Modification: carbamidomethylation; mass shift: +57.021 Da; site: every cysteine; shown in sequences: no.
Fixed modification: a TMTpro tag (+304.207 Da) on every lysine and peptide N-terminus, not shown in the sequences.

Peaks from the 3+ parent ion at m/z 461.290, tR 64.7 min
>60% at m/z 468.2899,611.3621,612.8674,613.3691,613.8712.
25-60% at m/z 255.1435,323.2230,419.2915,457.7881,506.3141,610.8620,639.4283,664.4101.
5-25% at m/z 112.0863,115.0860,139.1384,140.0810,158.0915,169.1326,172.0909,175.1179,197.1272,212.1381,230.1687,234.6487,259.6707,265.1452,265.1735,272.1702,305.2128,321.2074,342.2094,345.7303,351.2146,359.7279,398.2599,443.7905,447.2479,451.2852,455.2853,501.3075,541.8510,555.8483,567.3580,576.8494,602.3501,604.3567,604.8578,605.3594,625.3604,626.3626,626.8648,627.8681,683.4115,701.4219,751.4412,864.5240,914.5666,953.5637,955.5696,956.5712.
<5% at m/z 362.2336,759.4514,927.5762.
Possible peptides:
1. GRLSPVPVPR: 99%
Mods: only the fixed ones | Elemental formula: C56[13C]7H109N17[15N]2O15 | Intensity explained: 38% | Observed mass: 1380.848 Da | Order not fixed by the main ion series: none
Ion assignments: 112.0863 (imm R-NH3) | 158.0915 (y(1)-NH3+) | 175.1179 (y(1)+) | 234.6487 (y(4)++) | 255.1435 (y(2)-NH3+) | 259.6707 (b(2)++) | 272.1702 (y(2)+) | 305.2128 (cleaved tag) | 351.2146 (b(4)-NH3++) | 359.7279 (b(4)++) | 362.2336 (b(1)+) | 455.2853 (precursor-H2O+++) | 457.7881 (b(6)++) | 468.2899 (y(4)+) | 501.3075 (b(2)-NH3+) | 506.3141 (b(7)++) | 555.8483 (b(8)++) | 567.3580 (y(5)+) | 664.4101 (y(6)+) | 701.4219 (b(4)-NH3+) | 751.4412 (y(7)+) | 864.5240 (y(8)+) | 914.5666 (b(6)+)

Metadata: TMT-labelled peptides enriched for phosphopeptides (pS/pT/pY), fractionated, analysed by LC-MS with a 180 min gradient. Protease used: trypsin. Fragmentation | HCD.